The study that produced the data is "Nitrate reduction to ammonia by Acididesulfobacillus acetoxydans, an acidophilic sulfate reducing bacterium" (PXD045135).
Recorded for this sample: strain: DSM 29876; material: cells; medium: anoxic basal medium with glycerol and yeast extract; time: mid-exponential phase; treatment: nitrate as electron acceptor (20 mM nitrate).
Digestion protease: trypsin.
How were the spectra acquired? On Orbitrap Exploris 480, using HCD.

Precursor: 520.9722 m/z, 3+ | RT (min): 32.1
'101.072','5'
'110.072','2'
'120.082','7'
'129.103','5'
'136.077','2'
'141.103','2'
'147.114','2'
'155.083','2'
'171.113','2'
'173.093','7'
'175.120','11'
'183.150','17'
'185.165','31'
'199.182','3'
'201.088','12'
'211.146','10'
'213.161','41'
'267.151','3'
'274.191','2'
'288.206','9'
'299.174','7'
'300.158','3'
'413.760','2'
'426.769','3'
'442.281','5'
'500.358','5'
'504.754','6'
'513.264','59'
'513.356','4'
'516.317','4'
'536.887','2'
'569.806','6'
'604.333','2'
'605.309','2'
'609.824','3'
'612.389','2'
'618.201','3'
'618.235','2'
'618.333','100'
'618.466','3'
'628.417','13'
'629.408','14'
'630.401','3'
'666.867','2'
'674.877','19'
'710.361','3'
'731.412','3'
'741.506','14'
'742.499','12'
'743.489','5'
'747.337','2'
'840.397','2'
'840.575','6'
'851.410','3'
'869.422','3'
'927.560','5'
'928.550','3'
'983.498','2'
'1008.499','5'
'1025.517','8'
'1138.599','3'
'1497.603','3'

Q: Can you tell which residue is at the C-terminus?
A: That is arginine (R).

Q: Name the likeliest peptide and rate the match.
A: VLIPLPAFSEYRR (very strong, 99%)

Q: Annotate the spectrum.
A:
m/z 618.333: y10^2+
m/z 513.264: y8^2+
m/z 213.161: b2
m/z 185.165: a2
m/z 674.877: y11^2+
m/z 183.150: internal-IP-CO
m/z 175.120: y1
m/z 211.146: internal-IP
m/z 1025.517: y8
m/z 120.082: immonium F
m/z 569.806: y9^2+
m/z 504.754: y8-NH3^2+
m/z 1008.499: y8-NH3
m/z 609.824: y10-NH3^2+
m/z 731.412: y12^2+
m/z 710.361: y5
m/z 1138.599: y9
m/z 840.397: y6-NH3
m/z 136.077: immonium Y